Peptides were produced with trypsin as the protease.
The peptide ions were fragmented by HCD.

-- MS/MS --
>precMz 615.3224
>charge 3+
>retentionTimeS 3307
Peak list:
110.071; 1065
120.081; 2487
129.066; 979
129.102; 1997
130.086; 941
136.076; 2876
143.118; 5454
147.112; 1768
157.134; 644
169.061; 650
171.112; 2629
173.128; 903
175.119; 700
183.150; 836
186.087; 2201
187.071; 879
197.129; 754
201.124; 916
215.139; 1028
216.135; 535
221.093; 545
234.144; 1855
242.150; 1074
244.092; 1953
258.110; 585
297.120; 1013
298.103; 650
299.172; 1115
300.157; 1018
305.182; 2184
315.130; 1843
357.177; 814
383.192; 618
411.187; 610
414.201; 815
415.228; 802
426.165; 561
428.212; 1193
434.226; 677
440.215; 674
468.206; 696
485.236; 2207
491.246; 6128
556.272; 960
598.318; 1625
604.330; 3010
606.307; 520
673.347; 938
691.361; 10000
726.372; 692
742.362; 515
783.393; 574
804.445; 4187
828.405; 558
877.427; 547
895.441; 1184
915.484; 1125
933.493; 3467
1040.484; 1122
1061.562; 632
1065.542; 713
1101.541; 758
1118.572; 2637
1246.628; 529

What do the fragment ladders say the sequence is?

Precursor: m/z 615.3224; charge: 3+; neutral mass: 1842.945 Da.

The y series goes from the C-terminus, and its starting value is water plus a proton (19.018):
y1 147.112: +128.094 = K
y2 234.144: +87.032 = S
y3 305.182: +71.038 = A
y4 434.226: +129.044 = E
y5 491.246: +57.020 = G
y6 604.330: +113.084 = L/I
y7 691.361: +87.031 = S
y8 804.445: +113.084 = L/I
y9 933.493: +129.048 = E
y10 1061.562: +128.069 = Q
y11 1118.572: +57.010 = G
y12 1246.628: +128.056 = Q
From the last y ion to the intact peptide (MH+): 597.32 = a stretch of undetermined residues

b series, read from the N-terminus, starting from a proton (1.007):
b2 171.112: +170.105 = a gap that could be A + V, or G + L/I
b3 299.172: +128.060 = Q
b4 414.201: +115.029 = D
b5 485.236: +71.035 = A
b6 598.318: +113.082 = L/I
b7 726.372: +128.054 = Q
b8 783.393: +57.021 = G
b10 1040.484: +257.091 = a gap that could be C(+57.02) + P, or E + Q

Combined: <gap 170.105>QDALQGQELSLGEASK. These steps give only the mass of each gap. I and L are not distinguished.

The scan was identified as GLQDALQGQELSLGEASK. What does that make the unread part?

GL accounts for the 170.105 gap (calc. 170.106).
Whole peptide: calculated 1842.932 Da, measured 1842.945.

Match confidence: probable, 90%
Peak identities:
129.102	y1-18
130.086	y1-17
143.118	a2
147.112	y1
171.112	b2
173.128	internal-LS-28
186.087	internal-QG
187.071	internal-DA
201.124	internal-LS
216.135	y2-18
234.144	y2
242.150	internal-LQ
244.092	internal-QD
258.110	internal-QE
299.172	b3
300.157	internal-DAL
305.182	y3
315.130	internal-QDA
357.177	internal-LQD
414.201	b4
428.212	internal-LQDA
434.226	y4
468.206	b5-17
485.236	b5
491.246	y5
598.318	b6
604.330	y6
673.347	y7-18
691.361	y7
726.372	b7
783.393	b8
804.445	y8
828.405	y16-18^2
915.484	y9-18
933.493	y9
1040.484	b10
1061.562	y10
1101.541	y11-17
1118.572	y11
1246.628	y12